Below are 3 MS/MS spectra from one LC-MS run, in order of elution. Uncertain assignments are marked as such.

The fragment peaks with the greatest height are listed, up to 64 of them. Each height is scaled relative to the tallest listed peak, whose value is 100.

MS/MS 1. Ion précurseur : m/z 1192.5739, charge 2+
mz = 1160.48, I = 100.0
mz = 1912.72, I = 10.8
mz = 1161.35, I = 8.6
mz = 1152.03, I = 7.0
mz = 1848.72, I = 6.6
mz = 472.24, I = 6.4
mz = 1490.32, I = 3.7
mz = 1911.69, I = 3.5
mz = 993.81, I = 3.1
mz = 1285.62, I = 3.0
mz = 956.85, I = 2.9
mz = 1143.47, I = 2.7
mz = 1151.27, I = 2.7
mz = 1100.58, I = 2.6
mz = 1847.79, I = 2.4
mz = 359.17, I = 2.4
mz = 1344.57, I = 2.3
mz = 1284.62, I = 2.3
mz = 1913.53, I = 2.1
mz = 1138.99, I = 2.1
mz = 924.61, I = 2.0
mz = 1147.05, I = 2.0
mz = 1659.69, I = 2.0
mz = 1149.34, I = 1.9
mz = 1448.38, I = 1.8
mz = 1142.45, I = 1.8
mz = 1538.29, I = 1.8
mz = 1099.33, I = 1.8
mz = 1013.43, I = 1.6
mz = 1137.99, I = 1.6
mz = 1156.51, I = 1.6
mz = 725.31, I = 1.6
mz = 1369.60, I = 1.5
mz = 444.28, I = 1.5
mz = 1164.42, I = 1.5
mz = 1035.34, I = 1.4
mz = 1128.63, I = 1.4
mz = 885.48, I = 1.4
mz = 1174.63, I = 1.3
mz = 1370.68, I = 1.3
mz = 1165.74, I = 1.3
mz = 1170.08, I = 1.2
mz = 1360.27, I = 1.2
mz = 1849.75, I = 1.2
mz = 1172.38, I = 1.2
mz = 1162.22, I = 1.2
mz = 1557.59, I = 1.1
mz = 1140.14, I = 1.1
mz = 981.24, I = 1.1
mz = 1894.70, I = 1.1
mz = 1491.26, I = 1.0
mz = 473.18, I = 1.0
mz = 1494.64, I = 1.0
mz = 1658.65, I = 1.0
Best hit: (tmt)-EIPGVC(cam)ENGVC(cam)INM(ox)VGSFR with an M+1 precursor (tentative); alternatively (tmt)-EIPGVC(cam)ENGVC(cam)IN(deam)M(ox)VGSFR (speculative)
Either deamidation, or the instrument picked a heavier isotope.
Ion assignments (best match):
mz = 1160.48, I = 100.0, annotation = ?
mz = 1912.72, I = 10.8, annotation = ?
mz = 1161.35, I = 8.6, annotation = ?
mz = 1152.03, I = 7.0, annotation = ?
mz = 1848.72, I = 6.6, annotation = ?
mz = 472.24, I = 6.4, annotation = b2+
mz = 1490.32, I = 3.7, annotation = ?
mz = 1911.69, I = 3.5, annotation = y17+
mz = 993.81, I = 3.1, annotation = ?
mz = 1285.62, I = 3.0, annotation = ?
mz = 956.85, I = 2.9, annotation = y17++
mz = 1143.47, I = 2.7, annotation = ?
mz = 1151.27, I = 2.7, annotation = ?
mz = 1100.58, I = 2.6, annotation = a8+
mz = 1847.79, I = 2.4, annotation = ?
mz = 359.17, I = 2.4, annotation = b1+
mz = 1344.57, I = 2.3, annotation = ?
mz = 1284.62, I = 2.3, annotation = b10+
mz = 1913.53, I = 2.1, annotation = ?
mz = 1138.99, I = 2.1, annotation = ?
mz = 924.61, I = 2.0, annotation = ?
mz = 1147.05, I = 2.0, annotation = ?
mz = 1659.69, I = 2.0, annotation = ?
mz = 1149.34, I = 1.9, annotation = ?
mz = 1448.38, I = 1.8, annotation = ?
mz = 1142.45, I = 1.8, annotation = ?
mz = 1538.29, I = 1.8, annotation = ?
mz = 1099.33, I = 1.8, annotation = ?
mz = 1013.43, I = 1.6, annotation = ?
mz = 1137.99, I = 1.6, annotation = ?
mz = 1156.51, I = 1.6, annotation = ?
mz = 725.31, I = 1.6, annotation = ?
mz = 1369.60, I = 1.5, annotation = ?
mz = 444.28, I = 1.5, annotation = ?
mz = 1164.42, I = 1.5, annotation = ?
mz = 1035.34, I = 1.4, annotation = ?
mz = 1128.63, I = 1.4, annotation = ?
mz = 885.48, I = 1.4, annotation = ?
mz = 1174.63, I = 1.3, annotation = ?
mz = 1370.68, I = 1.3, annotation = ?
mz = 1165.74, I = 1.3, annotation = ?
mz = 1170.08, I = 1.2, annotation = ?
mz = 1360.27, I = 1.2, annotation = ?
mz = 1849.75, I = 1.2, annotation = ?
mz = 1172.38, I = 1.2, annotation = ?
mz = 1162.22, I = 1.2, annotation = ?
mz = 1557.59, I = 1.1, annotation = ?
mz = 1140.14, I = 1.1, annotation = ?
mz = 981.24, I = 1.1, annotation = ?
mz = 1894.70, I = 1.1, annotation = ?
mz = 1491.26, I = 1.0, annotation = ?
mz = 473.18, I = 1.0, annotation = b2+ M+1
mz = 1494.64, I = 1.0, annotation = ?
mz = 1658.65, I = 1.0, annotation = ?

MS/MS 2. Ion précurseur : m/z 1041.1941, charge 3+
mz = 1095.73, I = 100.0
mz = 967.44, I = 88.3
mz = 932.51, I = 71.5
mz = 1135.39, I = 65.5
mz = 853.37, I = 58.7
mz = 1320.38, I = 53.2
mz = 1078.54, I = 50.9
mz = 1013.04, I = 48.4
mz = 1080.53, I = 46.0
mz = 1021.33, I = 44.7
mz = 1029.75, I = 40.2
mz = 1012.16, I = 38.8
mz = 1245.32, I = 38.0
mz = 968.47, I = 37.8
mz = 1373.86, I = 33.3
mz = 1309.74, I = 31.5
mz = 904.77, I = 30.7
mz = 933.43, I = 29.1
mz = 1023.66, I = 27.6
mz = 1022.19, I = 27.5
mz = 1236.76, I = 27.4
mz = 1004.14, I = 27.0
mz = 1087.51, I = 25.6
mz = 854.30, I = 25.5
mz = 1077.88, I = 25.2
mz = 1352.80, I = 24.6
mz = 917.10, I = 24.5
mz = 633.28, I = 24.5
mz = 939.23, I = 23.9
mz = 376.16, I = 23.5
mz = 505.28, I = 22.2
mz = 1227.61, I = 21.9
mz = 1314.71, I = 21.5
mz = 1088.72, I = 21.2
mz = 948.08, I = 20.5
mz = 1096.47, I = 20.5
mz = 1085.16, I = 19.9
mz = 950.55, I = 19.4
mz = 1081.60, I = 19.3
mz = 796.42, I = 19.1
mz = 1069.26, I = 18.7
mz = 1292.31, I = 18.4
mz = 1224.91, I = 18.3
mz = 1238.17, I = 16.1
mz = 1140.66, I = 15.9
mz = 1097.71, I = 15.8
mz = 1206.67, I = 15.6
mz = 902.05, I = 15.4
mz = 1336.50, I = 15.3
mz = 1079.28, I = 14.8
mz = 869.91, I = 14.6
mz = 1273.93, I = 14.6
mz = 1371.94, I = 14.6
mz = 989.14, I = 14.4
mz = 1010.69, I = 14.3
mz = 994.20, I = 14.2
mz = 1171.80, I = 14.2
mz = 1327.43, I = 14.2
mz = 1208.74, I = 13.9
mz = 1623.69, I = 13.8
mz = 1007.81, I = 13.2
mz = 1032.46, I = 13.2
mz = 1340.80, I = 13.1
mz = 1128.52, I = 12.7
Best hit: VHLTPVEGVPDSDYINASFINGYQEK(tmt) (firm)
PTMs: a TMT 6/10/11-plex tag on K26
Calculated monoisotopic mass: 3120.5607 Da
From protein: Receptor-type tyrosine-protein phosphatase alpha (PTPRA, P18433)
Species: Homo sapiens
Residues the ladder does not order: V1-T4, P5-V6, E7-V9, P10-A17
Ion assignments:
mz = 1095.73, I = 100.0, annotation = y17++
mz = 967.44, I = 88.3, annotation = y6+
mz = 932.51, I = 71.5, annotation = b9+
mz = 1135.39, I = 65.5, annotation = b21++
mz = 853.37, I = 58.7, annotation = y5+
mz = 1320.38, I = 53.2, annotation = ?
mz = 1078.54, I = 50.9, annotation = ?
mz = 1013.04, I = 48.4, annotation = ?
mz = 1080.53, I = 46.0, annotation = y7+
mz = 1021.33, I = 44.7, annotation = b19++
mz = 1029.75, I = 40.2, annotation = ?
mz = 1012.16, I = 38.8, annotation = ?
mz = 1245.32, I = 38.0, annotation = b23++
mz = 968.47, I = 37.8, annotation = y6+ M+1
mz = 1373.86, I = 33.3, annotation = b25++
mz = 1309.74, I = 31.5, annotation = ?
mz = 904.77, I = 30.7, annotation = b17++
mz = 933.43, I = 29.1, annotation = b9+ M+1
mz = 1023.66, I = 27.6, annotation = ?
mz = 1022.19, I = 27.5, annotation = ?
mz = 1236.76, I = 27.4, annotation = ?
mz = 1004.14, I = 27.0, annotation = ?
mz = 1087.51, I = 25.6, annotation = ?
mz = 854.30, I = 25.5, annotation = y5+ M+1
mz = 1077.88, I = 25.2, annotation = b20++
mz = 1352.80, I = 24.6, annotation = ?
mz = 917.10, I = 24.5, annotation = ?
mz = 633.28, I = 24.5, annotation = y3+
mz = 939.23, I = 23.9, annotation = ?
mz = 376.16, I = 23.5, annotation = y1+
mz = 505.28, I = 22.2, annotation = y2+
mz = 1227.61, I = 21.9, annotation = y8+
mz = 1314.71, I = 21.5, annotation = y9+
mz = 1088.72, I = 21.2, annotation = ?
mz = 948.08, I = 20.5, annotation = b18++
mz = 1096.47, I = 20.5, annotation = ?
mz = 1085.16, I = 19.9, annotation = ?
mz = 950.55, I = 19.4, annotation = ?
mz = 1081.60, I = 19.3, annotation = y7+ M+1
mz = 796.42, I = 19.1, annotation = y4+
mz = 1069.26, I = 18.7, annotation = ?
mz = 1292.31, I = 18.4, annotation = ?
mz = 1224.91, I = 18.3, annotation = ?
mz = 1238.17, I = 16.1, annotation = y20++
mz = 1140.66, I = 15.9, annotation = ?
mz = 1097.71, I = 15.8, annotation = ?
mz = 1206.67, I = 15.6, annotation = ?
mz = 902.05, I = 15.4, annotation = ?
mz = 1336.50, I = 15.3, annotation = y22++
mz = 1079.28, I = 14.8, annotation = ?
mz = 869.91, I = 14.6, annotation = ?
mz = 1273.93, I = 14.6, annotation = ?
mz = 1371.94, I = 14.6, annotation = ?
mz = 989.14, I = 14.4, annotation = ?
mz = 1010.69, I = 14.3, annotation = ?
mz = 994.20, I = 14.2, annotation = ?
mz = 1171.80, I = 14.2, annotation = ?
mz = 1327.43, I = 14.2, annotation = ?
mz = 1208.74, I = 13.9, annotation = ?
mz = 1623.69, I = 13.8, annotation = ?
mz = 1007.81, I = 13.2, annotation = ?
mz = 1032.46, I = 13.2, annotation = ?
mz = 1340.80, I = 13.1, annotation = ?
mz = 1128.52, I = 12.7, annotation = ?

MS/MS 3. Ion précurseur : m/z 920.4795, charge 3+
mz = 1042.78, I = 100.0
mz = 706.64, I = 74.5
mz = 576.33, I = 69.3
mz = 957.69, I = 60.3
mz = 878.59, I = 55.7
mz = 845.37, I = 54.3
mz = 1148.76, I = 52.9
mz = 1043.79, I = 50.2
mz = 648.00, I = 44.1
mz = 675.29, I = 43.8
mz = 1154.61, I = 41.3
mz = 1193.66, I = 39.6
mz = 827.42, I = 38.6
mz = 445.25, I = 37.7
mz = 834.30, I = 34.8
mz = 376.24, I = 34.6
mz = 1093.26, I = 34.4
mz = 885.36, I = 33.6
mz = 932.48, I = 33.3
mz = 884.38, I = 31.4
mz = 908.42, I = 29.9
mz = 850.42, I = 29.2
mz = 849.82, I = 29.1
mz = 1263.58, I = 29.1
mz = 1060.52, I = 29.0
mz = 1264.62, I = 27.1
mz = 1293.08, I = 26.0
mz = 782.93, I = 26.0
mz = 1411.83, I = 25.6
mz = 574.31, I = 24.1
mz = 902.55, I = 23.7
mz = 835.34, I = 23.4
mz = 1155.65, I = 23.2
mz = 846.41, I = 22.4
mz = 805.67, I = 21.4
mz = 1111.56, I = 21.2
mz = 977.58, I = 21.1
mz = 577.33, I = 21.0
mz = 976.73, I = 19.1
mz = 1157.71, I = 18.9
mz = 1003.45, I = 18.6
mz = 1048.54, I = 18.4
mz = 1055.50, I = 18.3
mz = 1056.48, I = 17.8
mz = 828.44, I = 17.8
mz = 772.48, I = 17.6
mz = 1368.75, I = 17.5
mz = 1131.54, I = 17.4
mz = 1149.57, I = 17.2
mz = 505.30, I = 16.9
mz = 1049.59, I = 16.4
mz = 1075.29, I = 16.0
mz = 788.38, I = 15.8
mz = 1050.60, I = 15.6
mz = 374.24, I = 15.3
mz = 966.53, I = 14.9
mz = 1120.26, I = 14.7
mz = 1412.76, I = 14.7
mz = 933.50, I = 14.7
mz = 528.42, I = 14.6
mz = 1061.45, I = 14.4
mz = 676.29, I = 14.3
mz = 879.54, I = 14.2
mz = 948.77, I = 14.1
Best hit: (tmt)-Q(deam)LPTSEAVVSAVSEAGASGITEAQAR (fair); alternatively (tmt)-QLPTSEAVVSAVSEAGASGITEAQAR with an M+1 precursor (speculative)
Either deamidation, or the instrument picked a heavier isotope.
From protein: SUN domain-containing protein 1 (SUN1, O94901)
Species: Homo sapiens
Ion assignments (best match):
mz = 1042.78, I = 100.0, annotation = ?
mz = 706.64, I = 74.5, annotation = ?
mz = 576.33, I = 69.3, annotation = ?
mz = 957.69, I = 60.3, annotation = b18++ or b7+
mz = 878.59, I = 55.7, annotation = ?
mz = 845.37, I = 54.3, annotation = y8+
mz = 1148.76, I = 52.9, annotation = ?
mz = 1043.79, I = 50.2, annotation = ?
mz = 648.00, I = 44.1, annotation = ?
mz = 675.29, I = 43.8, annotation = y6+
mz = 1154.61, I = 41.3, annotation = ?
mz = 1193.66, I = 39.6, annotation = b23++
mz = 827.42, I = 38.6, annotation = ?
mz = 445.25, I = 37.7, annotation = y4+
mz = 834.30, I = 34.8, annotation = ?
mz = 376.24, I = 34.6, annotation = ?
mz = 1093.26, I = 34.4, annotation = ?
mz = 885.36, I = 33.6, annotation = ?
mz = 932.48, I = 33.3, annotation = y9+
mz = 884.38, I = 31.4, annotation = ?
mz = 908.42, I = 29.9, annotation = ?
mz = 850.42, I = 29.2, annotation = b15++
mz = 849.82, I = 29.1, annotation = ?
mz = 1263.58, I = 29.1, annotation = ?
mz = 1060.52, I = 29.0, annotation = y11+
mz = 1264.62, I = 27.1, annotation = ?
mz = 1293.08, I = 26.0, annotation = b25++
mz = 782.93, I = 26.0, annotation = ?
mz = 1411.83, I = 25.6, annotation = ?
mz = 574.31, I = 24.1, annotation = y5+
mz = 902.55, I = 23.7, annotation = ?
mz = 835.34, I = 23.4, annotation = ?
mz = 1155.65, I = 23.2, annotation = ?
mz = 846.41, I = 22.4, annotation = y8+ M+1
mz = 805.67, I = 21.4, annotation = ?
mz = 1111.56, I = 21.2, annotation = ?
mz = 977.58, I = 21.1, annotation = b19-H2O++
mz = 577.33, I = 21.0, annotation = ?
mz = 976.73, I = 19.1, annotation = ?
mz = 1157.71, I = 18.9, annotation = ?
mz = 1003.45, I = 18.6, annotation = y10+
mz = 1048.54, I = 18.4, annotation = ?
mz = 1055.50, I = 18.3, annotation = ?
mz = 1056.48, I = 17.8, annotation = ?
mz = 828.44, I = 17.8, annotation = ?
mz = 772.48, I = 17.6, annotation = ?
mz = 1368.75, I = 17.5, annotation = ?
mz = 1131.54, I = 17.4, annotation = y12+
mz = 1149.57, I = 17.2, annotation = ?
mz = 505.30, I = 16.9, annotation = ?
mz = 1049.59, I = 16.4, annotation = ?
mz = 1075.29, I = 16.0, annotation = ?
mz = 788.38, I = 15.8, annotation = y7+
mz = 1050.60, I = 15.6, annotation = ?
mz = 374.24, I = 15.3, annotation = y3+
mz = 966.53, I = 14.9, annotation = ?
mz = 1120.26, I = 14.7, annotation = ?
mz = 1412.76, I = 14.7, annotation = ?
mz = 933.50, I = 14.7, annotation = y9+ M+1
mz = 528.42, I = 14.6, annotation = ?
mz = 1061.45, I = 14.4, annotation = y11+ M+1
mz = 676.29, I = 14.3, annotation = y6+ M+1
mz = 879.54, I = 14.2, annotation = ?
mz = 948.77, I = 14.1, annotation = ?

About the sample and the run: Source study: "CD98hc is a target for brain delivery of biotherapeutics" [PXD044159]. Organism of origin: Homo sapiens. Protein cleavage by trypsin. Fragment spectra were generated by CID and measured on Orbitrap Fusion. Fragment masses are of low resolution, good to about 0.5 m/z.